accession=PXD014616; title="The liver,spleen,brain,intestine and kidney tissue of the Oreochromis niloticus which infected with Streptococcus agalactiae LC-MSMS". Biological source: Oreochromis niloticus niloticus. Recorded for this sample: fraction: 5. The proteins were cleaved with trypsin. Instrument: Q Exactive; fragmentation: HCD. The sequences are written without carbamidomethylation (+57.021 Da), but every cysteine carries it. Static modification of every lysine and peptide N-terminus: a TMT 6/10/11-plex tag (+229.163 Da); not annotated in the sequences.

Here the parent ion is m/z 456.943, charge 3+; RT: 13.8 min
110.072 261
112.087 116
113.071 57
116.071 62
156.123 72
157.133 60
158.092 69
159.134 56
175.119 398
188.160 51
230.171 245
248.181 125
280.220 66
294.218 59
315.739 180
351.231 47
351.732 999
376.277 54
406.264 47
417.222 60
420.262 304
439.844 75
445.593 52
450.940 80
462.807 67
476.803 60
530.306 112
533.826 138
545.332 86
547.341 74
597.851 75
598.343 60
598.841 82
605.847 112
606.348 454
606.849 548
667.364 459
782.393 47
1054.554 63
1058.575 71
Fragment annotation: 175.119 = y1; 417.222 = y3; 530.306 = y4; 667.364 = y5; 782.393 = y6; 294.218 = b1^2; 351.732 = b2^2; 420.262 = b3^2; 476.803 = b4^2; 533.826 = b5^2; 597.851 = b6^2; 158.092 = y1-NH3; 450.940 = precursor-H2O^3; 110.072 = immonium H; 112.087 = immonium R-NH3; 230.171 = intact tag
Putative peptide: KDHLNQR
Reliability: 99%
Modified residues: only the fixed ones
Formula: C53[13C]8H103N17[15N]2O16
Share of listed intensity explained: 57%
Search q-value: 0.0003
Order taken from the database: none